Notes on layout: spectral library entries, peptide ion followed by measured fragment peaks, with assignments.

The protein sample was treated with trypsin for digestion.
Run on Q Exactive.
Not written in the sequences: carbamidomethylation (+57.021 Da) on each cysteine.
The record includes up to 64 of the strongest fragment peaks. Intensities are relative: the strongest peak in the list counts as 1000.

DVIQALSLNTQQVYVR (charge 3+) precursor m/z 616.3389
129.103;65,131.118;51
136.076;133 Y immonium,142.086;45
157.134;80 int AL-CO,172.108;40 int QA-CO
173.129;163 int LS-CO,175.119;232 y1
185.129;90 int AL,187.108;691 a2
200.103;62 int QA,201.124;97 int LS
207.113;64,215.103;442 b2
221.128;177,225.123;39
228.134;52 int LN,230.114;46 int TQ
235.108;45,235.144;43
240.098;37,242.150;252 int IQ
249.124;76,254.150;63 int ALS-H2O
257.161;39 y2-NH3,272.161;47 int ALS
274.187;124 y2,296.161;65
313.187;220 int IQA,328.187;95 b3
365.183;69,382.209;71
387.718;43,414.197;37
437.251;559 y3,456.245;59 b4
495.294;37,527.283;213 b5
536.319;563 y4,586.368;45
646.366;62,647.353;139 y5-NH3
657.407;36,664.378;1000 y5
709.389;81 b7-H2O,775.410;213 y6-NH3
792.437;460 y6,869.421;88
875.474;49 y7-H2O,893.485;447 y7
973.482;46,982.506;67
989.515;211 y8-H2O,990.506;311 y8-NH3
1007.527;621 y8,1047.561;76
1102.603;48 y9-H2O,1103.586;69 y9-NH3
1120.615;158 y9,1189.639;117 y10-H2O
1190.625;172 y10-NH3,1207.643;324 y10
1320.722;119 y11,1391.768;61 y12
Posterior probability: 0.99

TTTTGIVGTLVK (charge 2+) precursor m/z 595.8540
84.045;111,84.081;113 K-NH3 immonium
86.097;321 L/I immonium,110.072;93
112.076;101,120.081;78
129.103;136 y1-H2O,130.087;731 y1-NH3
136.076;119,141.066;69 int TG-H2O
147.113;220 y1,157.097;334 int VG
159.076;92 int TG,175.108;743 a2
175.119;56,185.092;639 b2-H2O
201.124;67,203.103;454 b2
214.119;56,224.104;69
240.134;148 int VGT-H2O,242.114;168 int TTG-H2O
246.182;190 y2,254.150;108 int TGI-H2O
258.146;50 int VGT,260.125;56 int TTG
268.129;123,272.160;142 int TGI
286.140;230 b3-H2O,343.235;67
345.214;62,353.218;87
355.198;43,359.265;134 y3
371.229;169 int TGIV,373.209;62 int TTGI
387.188;46 b4-H2O,410.240;110
426.199;48,428.251;61
442.302;51 y4-H2O,460.314;118 y4
470.298;67,486.303;46
499.325;54 y5-H2O,511.289;123
517.335;645 y5,523.324;82
539.284;54,612.337;65
616.404;864 y6,624.372;76
707.410;56,725.419;100
729.488;270 y7,768.498;46 y8-H2O
786.509;1000 y8,887.555;677 y9
926.569;112,952.585;201
961.449;48,988.603;785 y10
1053.630;237,1154.677;71
Posterior probability: 0.99

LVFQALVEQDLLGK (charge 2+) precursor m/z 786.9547
120.079;548 F immonium,129.103;57 y1-H2O
147.113;48 y1,165.103;233
185.165;563 a2,198.906;81
198.916;57,200.103;39 int QA
204.134;262 y2,213.160;428 b2
229.119;42 int VE,240.099;25
242.081;33,259.107;90
276.134;505 int FQ,284.198;73 int ALV
313.188;76 int QAL,317.218;192 y3
330.145;33,342.201;29 int LVE
347.171;371 int FQA,355.125;124 int EQD-H2O
357.179;76 int VEQ,360.230;71 b3
367.235;27,371.240;26
373.136;118 int EQD,375.204;50 int VFQ
391.674;40,395.229;114
415.235;26,430.303;163 y4
440.215;59,446.242;64 int VFQA
460.256;88 int FQAL,468.210;93
470.264;36 int LVEQ,472.206;75 int VEQD
486.220;62 int EQDL,514.304;60
545.330;207 y5,557.295;54
559.322;139 b5,581.296;27
585.289;161,598.340;79 y11-H2O(2+)
599.306;76,655.378;71 b6-NH3
656.324;57,672.415;28 b6
673.387;179 y6,698.375;155
769.410;95,784.422;83 y7-H2O
802.432;646 y7,882.493;39
901.499;671 y8,1014.584;808 y9
1085.621;1000 y10,1196.656;253 y11-NH3
1213.673;44 y11,1360.741;211 y12
1566.584;41,1566.808;69
Posterior probability: 0.99

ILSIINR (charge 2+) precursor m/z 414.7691
69.070;22,72.082;21
80.460;14,80.462;18
80.466;24,84.081;15
86.051;13,86.097;1000 L/I immonium
99.056;15,101.071;12
110.071;12,112.087;12 R-NH3 immonium
120.081;183,129.102;22
132.081;14,136.076;92
139.124;46,147.113;27
157.134;10,158.093;16 y1-NH3
173.128;42 int LS-CO,175.119;85 y1
187.087;25,199.054;12
199.180;348 a2,201.123;49 int LS
227.175;75 b2,228.134;20 int IN
230.129;25,244.166;14
255.109;18,258.124;16
258.145;15,260.197;14
272.135;60 y2-NH3,283.144;50
289.161;30 y2,296.197;23 b3-H2O
314.207;23 b3,347.229;19
368.193;14,385.218;41 y3-NH3
402.246;96 y3,444.292;27
515.330;77 y4,517.335;48
555.325;30,572.351;65
585.336;25 y5-NH3,602.361;807 y5
612.347;23,697.434;39 y6-H2O
715.444;181 y6
Posterior probability: 0.99